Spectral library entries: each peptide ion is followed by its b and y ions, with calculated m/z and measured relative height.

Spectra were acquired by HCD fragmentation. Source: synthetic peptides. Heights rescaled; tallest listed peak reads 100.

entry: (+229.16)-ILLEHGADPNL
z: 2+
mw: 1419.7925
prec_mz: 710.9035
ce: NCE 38
mz: [539.808,698.465,446.776,418.266,343.198,456.338,569.422,343.254,482.295,246.145,1078.609,835.524,892.545,963.582,588.335,645.356,458.225,723.342]
intensity: [100,82,57,46,34,33,31,23,17,16,15,9,8,5,4,4,3,1]
annotation: ["b8 2+","b4","b6 2+","b5 2+","y3","b2","b3","b1","b7 2+","y2","b8","b5","b6","b7","b9 2+","b10 2+","y4","y7"]

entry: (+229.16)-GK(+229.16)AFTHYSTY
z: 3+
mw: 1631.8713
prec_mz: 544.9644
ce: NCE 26
mz: [550.834,632.366,675.882,482.305,283.129,182.081,726.406,370.161,431.781]
intensity: [100,29,22,19,11,7,5,4,3]
annotation: ["b6 2+","b7 2+","b8 2+","b5 2+","y2","y1","b9 2+","y3","b4 2+"]

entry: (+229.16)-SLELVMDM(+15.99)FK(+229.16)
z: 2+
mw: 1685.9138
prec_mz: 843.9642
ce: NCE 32
mz: [559.329,672.413,771.481,1017.549,376.276,317.202,430.286,670.380,902.522,916.447,523.344,785.406,1015.515,1128.599]
intensity: [100,90,90,90,60,40,40,40,30,30,20,20,20,10]
annotation: ["b3","b4","b5","b7","y1","b1","b2","y3","b6","y5","y2","y4","y6","y7"]

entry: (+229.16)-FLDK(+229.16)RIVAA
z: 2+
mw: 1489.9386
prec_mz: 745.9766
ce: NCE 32
mz: [443.805,605.350,886.604,665.934,701.453,559.858,377.239,616.400,490.323,1114.715,501.319,529.346,557.861,1001.630]
intensity: [100,49,34,20,18,14,8,7,3,3,2,2,2,2]
annotation: ["y6 2+","b3","y6","b7 2+","b8 2+","b5 2+","b1","b6 2+","b2","y8","y7 2+","y5","y8 2+","y7"]